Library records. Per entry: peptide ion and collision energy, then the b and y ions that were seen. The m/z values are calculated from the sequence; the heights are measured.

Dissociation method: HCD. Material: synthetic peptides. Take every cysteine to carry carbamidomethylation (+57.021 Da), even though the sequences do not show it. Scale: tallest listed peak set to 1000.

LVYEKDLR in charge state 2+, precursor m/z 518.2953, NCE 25
175.12,30[y1+] 213.16,300[b2+] 288.20,210[y2+] 376.22,40[b3+] 403.23,70[y3+]
412.22,1000[y6++] 461.75,270[y7++] 505.27,40[b4+] 531.32,160[y4+] 660.37,200[y5+]
748.39,120[b6+] 823.43,820[y6+] 861.47,10[b7+] 922.50,40[y7+]

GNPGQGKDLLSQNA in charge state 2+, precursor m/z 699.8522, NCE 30
172.07,181[b2+] 204.10,468[y2+] 269.12,43[b3+] 326.15,53[b4+] 332.16,128[y3+]
419.19,202[y4+] 454.20,85[b5+] 532.27,53[y5+] 614.32,1000[y12++] 639.32,43[b7+]
655.33,64[b13++] 754.35,43[b8+] 867.43,128[b9+] 945.50,223[y9+] 980.52,223[b10+]
1067.55,85[b11+] 1130.58,74[y11+] 1195.61,96[b12+] 1227.63,96[y12+]

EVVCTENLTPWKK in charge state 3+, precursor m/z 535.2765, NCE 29
147.11,83[y1+] 229.12,115[b2+] 275.21,94[y2+] 279.67,62[y4++] 330.20,31[y5++]
443.76,42[y7++] 461.29,52[y3+] 508.28,52[y8++] 558.34,656[y4+] 558.81,302[y9++]
638.82,1000[y10++] 659.39,240[y5+] 718.31,10[b6+] 772.47,73[y6+] 832.35,10[b7+]
886.51,146[y7+] 1015.56,125[y8+] 1116.60,167[y9+]

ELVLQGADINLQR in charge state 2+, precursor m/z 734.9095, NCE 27
175.12,50[y1+] 243.13,450[b2+] 303.18,60[y2+] 342.20,450[b3+] 416.26,40[y3+]
455.29,90[b4+] 507.77,90[y9++] 530.30,130[y4+] 564.31,120[y10++] 583.34,50[b5+]
613.85,30[y11++] 640.37,30[b6+] 643.39,110[y5+] 758.42,160[y6+] 826.43,10[b8+]
829.45,140[y7+] 886.47,1000[y8+] 939.51,10[b9+] 1014.53,480[y9+] 1127.62,380[y10+]
1226.69,80[y11+]

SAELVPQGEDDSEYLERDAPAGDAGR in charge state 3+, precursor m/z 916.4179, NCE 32
159.08,126[b2+] 175.12,23[y1+] 288.12,437[b3+] 303.18,218[y3+] 401.20,310[b4+]
500.27,57[b5+] 643.32,34[y7+] 695.84,23[y13++] 714.35,138[y8+] 803.88,138[y15++]
829.38,11[y9+] 861.39,92[y16++] 918.90,34[y17++] 1011.94,103[y19++] 1075.96,23[y20++]
1124.49,1000[y21++] 1174.03,57[y22++]

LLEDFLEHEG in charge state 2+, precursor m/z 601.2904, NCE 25
227.18,600[b2+] 342.14,130[y3+] 356.22,70[b3+] 471.18,110[y4+] 471.24,30[b4+]
488.21,40[y8++] 544.75,60[y9++] 584.27,120[y5+] 618.31,40[b5+] 731.34,90[y6+]
846.36,270[y7+] 860.44,20[b7+] 975.41,1000[y8+] 1088.49,150[y9+]

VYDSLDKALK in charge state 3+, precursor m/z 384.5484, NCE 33
147.11,770[y1+] 230.17,20[y4++] 260.20,320[y2+] 263.14,90[b2+] 287.68,20[y5++]
331.23,540[y3+] 344.22,130[y6++] 378.17,50[b3+] 387.74,300[y7++] 445.25,260[y8++]
459.33,630[y4+] 465.20,20[b4+] 526.78,80[y9++] 574.36,1000[y5+] 687.44,420[y6+]
774.47,790[y7+] 889.50,610[y8+]

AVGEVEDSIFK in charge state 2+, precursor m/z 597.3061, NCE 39
147.11,290[y1+] 171.11,780[b2+] 228.13,320[b3+] 294.18,1000[y2+] 357.18,100[b4+]
407.27,180[y3+] 494.30,460[y4+] 609.32,370[y5+] 738.37,470[y6+] 837.44,440[y7+]
966.48,60[y8+] 1023.50,700[y9+]

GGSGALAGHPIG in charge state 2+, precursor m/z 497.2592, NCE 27
115.05,40[b2+] 189.12,20[y2+] 202.08,110[b3+] 259.10,80[b4+] 286.18,450[y3+]
330.14,360[b5+] 332.69,70[y7++] 368.21,40[y8++] 423.24,80[y4+] 440.24,50[y10++]
443.22,160[b6+] 459.74,60[b11++] 480.26,510[y5+] 514.26,80[b7+] 551.29,1000[y6+]
571.28,10[b8+] 664.38,900[y7+] 708.34,50[b9+] 735.41,210[y8+] 792.44,220[y9+]
805.40,20[b10+] 879.47,30[y10+]

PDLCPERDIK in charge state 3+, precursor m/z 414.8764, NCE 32
147.11,670[y1+] 213.09,660[b2+] 260.20,770[y2+] 326.17,210[b3+] 375.22,20[y3+]
379.21,80[y6++] 434.70,20[b7++] 459.23,210[y7++] 486.20,80[b4+] 492.22,290[b8++]
515.77,60[y8++] 531.32,70[y4+] 573.28,110[y9++] 660.37,50[y5+] 757.42,1000[y6+]
917.45,230[y7+] 983.43,40[b8+]

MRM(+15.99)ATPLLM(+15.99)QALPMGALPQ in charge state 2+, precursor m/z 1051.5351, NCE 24
147.08,40[y1+] 244.13,1000[y2+] 357.21,110[y3+] 485.27,20[y5+] 506.22,10[b4+]
607.27,110[b5+] 638.81,30[b11++] 695.36,60[b12++] 713.37,310[y7+] 743.88,10[b13++]
809.40,20[b14++] 817.41,40[b7+] 826.45,40[y8+] 837.91,30[b15++] 873.43,270[b16++]
929.97,380[b17++] 930.49,210[b8+] 978.50,40[b18++] 1025.54,10[y10+] 1077.53,30[b9+]
1172.58,20[y11+] 1205.58,20[b10+] 1276.62,50[b11+] 1389.71,380[b12+] 1495.80,50[y14+]
1617.80,30[b14+] 1745.86,50[b16+] 1858.94,380[b17+]